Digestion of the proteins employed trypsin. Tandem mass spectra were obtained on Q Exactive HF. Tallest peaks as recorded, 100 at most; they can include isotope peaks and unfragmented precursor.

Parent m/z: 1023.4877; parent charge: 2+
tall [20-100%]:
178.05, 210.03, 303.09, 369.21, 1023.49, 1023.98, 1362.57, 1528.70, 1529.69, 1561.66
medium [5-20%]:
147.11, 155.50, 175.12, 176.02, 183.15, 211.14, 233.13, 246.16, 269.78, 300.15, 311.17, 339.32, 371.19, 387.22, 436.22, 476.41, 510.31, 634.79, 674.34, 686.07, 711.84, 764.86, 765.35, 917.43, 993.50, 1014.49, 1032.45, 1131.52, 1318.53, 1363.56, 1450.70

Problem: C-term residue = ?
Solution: R = arginine.

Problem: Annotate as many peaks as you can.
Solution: y1 = 175.12; y2 = 246.16; y6 = 674.34; y8 = 917.43; y9 = 1032.45; y10 = 1131.52; y11 2+ = 634.79; y13 = 1528.70; y13 2+ = 764.86; b4 = 387.22; b9 = 1014.49; b4-H2O = 369.21; GLE internal = 300.15; y13 isotope = 1529.69

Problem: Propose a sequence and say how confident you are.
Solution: ATITMPYHVDQDGLEEAR (prob. 99%)

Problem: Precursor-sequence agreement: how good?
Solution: The error is +4.1 ppm, given a calculated m/z of 1023.4835.

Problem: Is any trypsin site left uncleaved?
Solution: There are none.